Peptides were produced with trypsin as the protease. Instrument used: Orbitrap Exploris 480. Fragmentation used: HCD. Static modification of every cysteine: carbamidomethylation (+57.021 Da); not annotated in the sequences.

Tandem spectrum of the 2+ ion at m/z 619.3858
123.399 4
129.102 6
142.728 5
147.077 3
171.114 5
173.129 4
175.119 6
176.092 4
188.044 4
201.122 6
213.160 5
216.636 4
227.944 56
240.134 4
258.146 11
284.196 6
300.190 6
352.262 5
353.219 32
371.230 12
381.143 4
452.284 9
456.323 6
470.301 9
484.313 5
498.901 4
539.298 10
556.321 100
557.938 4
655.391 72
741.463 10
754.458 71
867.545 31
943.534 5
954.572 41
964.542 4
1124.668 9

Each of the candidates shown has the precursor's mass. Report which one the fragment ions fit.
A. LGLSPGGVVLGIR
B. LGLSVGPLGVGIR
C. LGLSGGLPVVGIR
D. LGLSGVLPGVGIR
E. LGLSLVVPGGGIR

Option: E; peptide: LGLSLVVPGGGIR. How many b and y ions does each candidate match? 7 for A, 8 for B, 7 for C, 7 for D and 10 for E.

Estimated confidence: almost certain
Peak labels: 556.321 is y6, 655.391 is y7, 754.458 is y8, 954.572 is y10, 353.219 is b4-H2O, 867.545 is y9, 371.230 is b4, 258.146 is internal-GLS, 539.298 is y6-NH3, 201.122 is internal-LS, 456.323 is a5, 300.190 is internal-SLV, 284.196 is b3, 175.119 is y1, 213.160 is internal-LV, 171.114 is b2, 484.313 is b5, 173.129 is internal-LS-CO, 240.134 is internal-GLS-H2O